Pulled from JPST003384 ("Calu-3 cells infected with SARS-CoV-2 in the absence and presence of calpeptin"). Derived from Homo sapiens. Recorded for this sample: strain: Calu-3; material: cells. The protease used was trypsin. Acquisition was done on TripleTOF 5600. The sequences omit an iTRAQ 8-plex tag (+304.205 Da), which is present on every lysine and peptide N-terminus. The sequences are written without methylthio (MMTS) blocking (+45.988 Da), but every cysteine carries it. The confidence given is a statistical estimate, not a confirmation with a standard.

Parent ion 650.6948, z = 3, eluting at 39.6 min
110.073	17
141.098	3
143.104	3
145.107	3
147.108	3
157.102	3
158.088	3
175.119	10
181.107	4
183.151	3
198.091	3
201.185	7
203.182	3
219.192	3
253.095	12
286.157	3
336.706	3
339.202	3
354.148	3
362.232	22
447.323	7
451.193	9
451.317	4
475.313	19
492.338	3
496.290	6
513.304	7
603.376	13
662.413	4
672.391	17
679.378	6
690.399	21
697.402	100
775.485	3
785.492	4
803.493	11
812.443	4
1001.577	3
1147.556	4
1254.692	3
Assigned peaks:
immonium H: 110.073
y_1: 175.119
HD internal: 253.095
PLQ internal: 339.202
b_1: 362.232
a_2: 447.323
PTHD internal: 451.193
b_2: 475.313
y_4-NH3: 496.290
b_3: 603.376
a_4: 662.413
b_4-H2O: 672.391
y_6-H2O: 679.378
b_4: 690.399
y_6: 697.402
b_5-H2O: 785.492
b_5: 803.493
b_7: 1001.577
Peptide matches:
1. GLQSLPTHDPSPLQR	0.99
Chemical formula: C78[13C]7H140N25[15N]O26
Precursor error: -0.6 ppm
Explained intensity: 79%
Bonds covered: 8 of 14
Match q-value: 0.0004
Source protein: Receptor tyrosine-protein kinase erbB-2 (ERBB2, P04626)
Location: 1097-1111
Neutral mass: 1949.063 Da
Order taken from the database: P6-T7, H8-D9, P10-Q14